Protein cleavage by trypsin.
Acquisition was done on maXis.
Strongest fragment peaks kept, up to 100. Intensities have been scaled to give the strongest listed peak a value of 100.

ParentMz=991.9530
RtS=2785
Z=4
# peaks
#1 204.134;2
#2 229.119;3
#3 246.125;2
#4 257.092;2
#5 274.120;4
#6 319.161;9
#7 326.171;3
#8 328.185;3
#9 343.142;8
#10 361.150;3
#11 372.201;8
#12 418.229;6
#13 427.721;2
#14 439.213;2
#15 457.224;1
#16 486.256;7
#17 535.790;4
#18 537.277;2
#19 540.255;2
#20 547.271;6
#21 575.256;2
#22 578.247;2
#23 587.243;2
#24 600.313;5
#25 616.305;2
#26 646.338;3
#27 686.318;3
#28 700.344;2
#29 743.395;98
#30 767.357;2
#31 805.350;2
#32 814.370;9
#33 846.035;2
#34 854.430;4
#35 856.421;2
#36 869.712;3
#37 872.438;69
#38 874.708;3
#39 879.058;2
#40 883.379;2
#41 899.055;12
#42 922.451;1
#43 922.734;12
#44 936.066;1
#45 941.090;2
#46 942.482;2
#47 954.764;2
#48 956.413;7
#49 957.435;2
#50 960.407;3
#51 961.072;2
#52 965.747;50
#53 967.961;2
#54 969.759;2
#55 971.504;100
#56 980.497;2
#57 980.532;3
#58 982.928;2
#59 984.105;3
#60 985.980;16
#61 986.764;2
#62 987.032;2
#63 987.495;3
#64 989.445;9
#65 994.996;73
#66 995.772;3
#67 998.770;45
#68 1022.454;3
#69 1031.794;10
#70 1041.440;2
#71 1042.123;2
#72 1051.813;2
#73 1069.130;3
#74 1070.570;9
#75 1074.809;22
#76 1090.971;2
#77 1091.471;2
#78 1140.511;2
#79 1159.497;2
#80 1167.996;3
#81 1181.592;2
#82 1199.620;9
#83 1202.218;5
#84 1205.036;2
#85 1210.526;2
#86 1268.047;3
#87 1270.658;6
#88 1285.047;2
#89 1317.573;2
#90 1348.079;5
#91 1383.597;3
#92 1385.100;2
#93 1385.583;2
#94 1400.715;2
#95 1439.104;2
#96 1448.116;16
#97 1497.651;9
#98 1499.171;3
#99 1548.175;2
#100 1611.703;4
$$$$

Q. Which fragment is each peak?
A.
971.504	y9
743.395	y7
872.438	y8
965.747	b25^3+
998.770	b26^3+
1074.809	b28^3+
1448.116	b25^2+
922.734	b24^3+
899.055	b23^3+
1031.794	b27^3+
814.370	b7
1497.651	b26^2+
1070.570	y10
1199.620	y11
319.161	y3
372.201	y7^2+
343.142	b3-18
486.256	y9^2+
418.229	y4
1270.658	y12
547.271	y5
600.313	y11^2+
1202.218	y32^3+
1348.079	b23^2+
854.430	y8-18
1611.703	b28^2+
535.790	y10^2+
274.120	b2
328.185	internal EVV
646.338	y6
1383.597	b24^2+
326.171	internal PEV
1022.454	b9-17
686.318	b6
361.150	b3
229.119	internal EV
587.243	b5
1159.497	b20^2+
204.134	y2
1181.592	y11-18
246.125	a2
427.721	y8-18^2+
1439.104	b25-18^2+
700.344	y13^2+

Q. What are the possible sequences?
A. WSSPEVQPQQQQM[Oxidation]AHSHDAETFEAEVVEPVEVDGK 99%

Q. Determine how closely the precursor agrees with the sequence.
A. The calculated value is m/z 991.9537, and the resulting error is -0.7 ppm.

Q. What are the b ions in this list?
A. b2, b3, b5, b6, b7, b20, b23, b24, b25, b26, b27 and b28.